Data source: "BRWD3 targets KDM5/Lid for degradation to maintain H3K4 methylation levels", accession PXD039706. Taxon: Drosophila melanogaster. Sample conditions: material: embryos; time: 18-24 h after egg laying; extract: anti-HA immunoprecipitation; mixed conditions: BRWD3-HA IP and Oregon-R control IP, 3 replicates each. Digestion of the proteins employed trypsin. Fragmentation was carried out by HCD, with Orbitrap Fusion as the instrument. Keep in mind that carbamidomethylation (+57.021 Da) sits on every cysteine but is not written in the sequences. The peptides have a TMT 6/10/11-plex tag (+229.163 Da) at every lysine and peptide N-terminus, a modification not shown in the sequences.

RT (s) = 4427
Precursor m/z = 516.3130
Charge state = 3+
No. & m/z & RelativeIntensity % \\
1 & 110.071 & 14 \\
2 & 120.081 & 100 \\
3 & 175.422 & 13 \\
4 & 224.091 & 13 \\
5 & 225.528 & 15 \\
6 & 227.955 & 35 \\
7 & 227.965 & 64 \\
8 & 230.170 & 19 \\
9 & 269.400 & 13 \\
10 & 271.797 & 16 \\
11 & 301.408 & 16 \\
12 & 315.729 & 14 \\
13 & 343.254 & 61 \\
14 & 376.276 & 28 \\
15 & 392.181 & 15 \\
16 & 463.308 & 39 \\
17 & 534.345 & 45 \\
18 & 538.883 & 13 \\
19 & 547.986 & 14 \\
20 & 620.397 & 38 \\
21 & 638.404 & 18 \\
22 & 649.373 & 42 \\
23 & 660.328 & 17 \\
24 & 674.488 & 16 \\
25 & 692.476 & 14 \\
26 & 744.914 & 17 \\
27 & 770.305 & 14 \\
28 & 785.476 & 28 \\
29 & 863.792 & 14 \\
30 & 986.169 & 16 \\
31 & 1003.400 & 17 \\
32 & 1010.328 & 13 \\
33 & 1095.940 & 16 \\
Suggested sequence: LPPTFLDASK
Probability: 99%
Formula: C67[13C]8H121N13[15N]2O19
Mass error: -0.0 ppm
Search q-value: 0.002
Protein match: ATP synthase subunit gamma, mitochondrial (ATPsyngamma, O01666)
Taxon: Drosophila melanogaster
Measured neutral mass: 1545.917 Da
Order not shown by the fragments: P2-T4
Peak assignments:
imm F	120.08
tag ion	230.17
b1	343.25
y1	376.28
y2	463.31
y3	534.35
b4-H2O	620.40
b4	638.40
y4	649.37
b5	785.48